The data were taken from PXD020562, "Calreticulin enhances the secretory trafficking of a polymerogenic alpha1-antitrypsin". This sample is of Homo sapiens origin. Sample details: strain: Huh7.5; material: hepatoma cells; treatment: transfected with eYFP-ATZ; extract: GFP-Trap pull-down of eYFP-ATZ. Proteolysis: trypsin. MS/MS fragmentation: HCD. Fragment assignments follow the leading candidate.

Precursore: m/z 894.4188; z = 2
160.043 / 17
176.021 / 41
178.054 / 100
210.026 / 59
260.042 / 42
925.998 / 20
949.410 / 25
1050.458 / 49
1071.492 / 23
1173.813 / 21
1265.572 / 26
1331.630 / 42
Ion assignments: y8 (949.410) | y9 (1050.458) | y12 (1331.630)
Matches: {"GGIDNPAITSDQELDDK": 0.60, "other": 0.40}